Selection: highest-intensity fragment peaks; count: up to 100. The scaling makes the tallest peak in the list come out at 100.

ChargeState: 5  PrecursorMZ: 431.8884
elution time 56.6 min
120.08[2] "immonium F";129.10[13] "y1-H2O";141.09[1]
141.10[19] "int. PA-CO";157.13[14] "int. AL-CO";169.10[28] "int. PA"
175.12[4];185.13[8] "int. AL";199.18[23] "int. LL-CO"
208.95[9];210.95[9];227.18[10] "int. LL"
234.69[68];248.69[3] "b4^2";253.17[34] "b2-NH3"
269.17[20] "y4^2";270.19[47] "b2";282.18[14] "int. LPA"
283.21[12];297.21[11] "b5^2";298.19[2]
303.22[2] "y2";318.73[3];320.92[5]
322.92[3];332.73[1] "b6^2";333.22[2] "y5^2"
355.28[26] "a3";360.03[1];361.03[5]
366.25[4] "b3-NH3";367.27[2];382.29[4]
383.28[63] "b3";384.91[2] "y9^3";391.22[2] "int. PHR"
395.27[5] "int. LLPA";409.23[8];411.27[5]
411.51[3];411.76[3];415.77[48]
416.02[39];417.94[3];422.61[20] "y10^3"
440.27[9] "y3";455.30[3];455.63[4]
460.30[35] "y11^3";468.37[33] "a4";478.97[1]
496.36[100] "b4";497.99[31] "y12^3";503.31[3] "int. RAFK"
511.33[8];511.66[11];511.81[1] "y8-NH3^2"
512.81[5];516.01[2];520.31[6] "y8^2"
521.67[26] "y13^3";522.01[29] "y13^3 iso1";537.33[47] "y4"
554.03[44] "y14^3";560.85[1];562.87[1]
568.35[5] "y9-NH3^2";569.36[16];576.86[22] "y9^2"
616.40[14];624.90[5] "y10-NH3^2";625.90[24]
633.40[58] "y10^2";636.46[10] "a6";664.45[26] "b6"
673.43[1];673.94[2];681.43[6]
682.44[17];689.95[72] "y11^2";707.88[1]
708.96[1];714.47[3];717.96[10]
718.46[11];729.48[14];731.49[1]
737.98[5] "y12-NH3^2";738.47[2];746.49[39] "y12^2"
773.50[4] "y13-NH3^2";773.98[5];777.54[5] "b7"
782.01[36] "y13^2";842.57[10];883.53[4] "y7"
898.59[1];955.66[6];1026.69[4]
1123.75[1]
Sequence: LRLLPALLILRAFKPHRK
ID confidence: very high, 99%
Modified residues: none | Chemical formula: C103H179N31O19 | Calculated monoisotopic mass: 2154.3994 Da | Error: +2.9 ppm | Bonds covered: 14 of 17 | Stretches of unproven order: L1-R2, A12-F13, R17-K18

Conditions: Organism of origin: Homo sapiens. Proteins were digested with trypsin. Precursor fragmentation: HCD.